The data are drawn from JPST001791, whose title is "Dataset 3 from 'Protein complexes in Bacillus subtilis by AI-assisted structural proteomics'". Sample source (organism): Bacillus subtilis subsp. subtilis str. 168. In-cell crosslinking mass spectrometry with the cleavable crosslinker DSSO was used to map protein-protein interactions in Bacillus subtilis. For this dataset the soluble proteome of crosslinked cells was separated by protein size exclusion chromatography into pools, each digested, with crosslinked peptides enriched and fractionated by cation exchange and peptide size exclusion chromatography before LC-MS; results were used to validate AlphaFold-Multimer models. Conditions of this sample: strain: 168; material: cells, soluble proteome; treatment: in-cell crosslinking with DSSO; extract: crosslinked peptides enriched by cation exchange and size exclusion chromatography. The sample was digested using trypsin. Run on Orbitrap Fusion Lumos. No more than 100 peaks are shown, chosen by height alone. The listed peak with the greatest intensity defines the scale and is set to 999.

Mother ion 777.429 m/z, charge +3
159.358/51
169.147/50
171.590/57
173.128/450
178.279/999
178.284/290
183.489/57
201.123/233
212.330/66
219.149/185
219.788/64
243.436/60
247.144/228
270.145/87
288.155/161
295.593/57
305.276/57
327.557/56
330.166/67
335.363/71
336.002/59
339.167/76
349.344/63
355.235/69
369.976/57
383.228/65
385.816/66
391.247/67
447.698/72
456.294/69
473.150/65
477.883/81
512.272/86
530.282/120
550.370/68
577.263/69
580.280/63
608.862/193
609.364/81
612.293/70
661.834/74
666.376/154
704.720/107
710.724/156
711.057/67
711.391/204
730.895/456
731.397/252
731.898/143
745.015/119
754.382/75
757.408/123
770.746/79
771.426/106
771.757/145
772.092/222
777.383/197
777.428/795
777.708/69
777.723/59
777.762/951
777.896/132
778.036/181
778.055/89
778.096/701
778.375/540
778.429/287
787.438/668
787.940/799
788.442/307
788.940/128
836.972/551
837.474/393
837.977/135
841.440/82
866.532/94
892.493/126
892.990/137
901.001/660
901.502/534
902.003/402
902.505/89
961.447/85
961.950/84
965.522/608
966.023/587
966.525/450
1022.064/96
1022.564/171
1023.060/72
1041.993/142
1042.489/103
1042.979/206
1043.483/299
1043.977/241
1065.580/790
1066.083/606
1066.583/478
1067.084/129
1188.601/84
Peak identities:
173.128 → a2
201.123 → b2
270.145 → b3-H2O
288.155 → b3
330.166 → int SLE
383.228 → b4-H2O
456.294 → y4
512.272 → b5-H2O
530.282 → b5
608.862 → y11++
609.364 → y11++ isotope
666.376 → y12++
710.724 → y19+++
711.057 → y19+++ isotope
730.895 → y13++
731.397 → y13++ isotope
731.898 → y13++ 2nd isotope
757.408 → b7
771.426 → parent-H2O+++
771.757 → parent-H2O+++ isotope
772.092 → parent-H2O+++ 2nd isotope
777.428 → parent+++
777.762 → parent+++ isotope
787.438 → y14++
787.940 → y14++ isotope
788.442 → y14++ 2nd isotope
788.940 → y14++ 3rd isotope
836.972 → y15++
837.474 → y15++ isotope
837.977 → y15++ 2nd isotope
892.493 → y16-NH3++
892.990 → y16-NH3++ isotope
901.001 → y16++
901.502 → y16++ isotope
902.003 → y16++ 2nd isotope
902.505 → y16++ 3rd isotope
965.522 → y17++
966.023 → y17++ isotope
966.525 → y17++ 2nd isotope
1022.064 → y18++
1022.564 → y18++ isotope
1023.060 → y18++ 2nd isotope
1065.580 → y19++
1066.083 → y19++ isotope
1066.583 → y19++ 2nd isotope
1067.084 → y19++ 3rd isotope
Hits:
1. SLSLEQVLEDYIISAGRPALR, probability 0.99
Modifications: none
Matched intensity: 65%
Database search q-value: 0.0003
Protein's organism: Bacillus subtilis
Observed mass: 2329.265 Da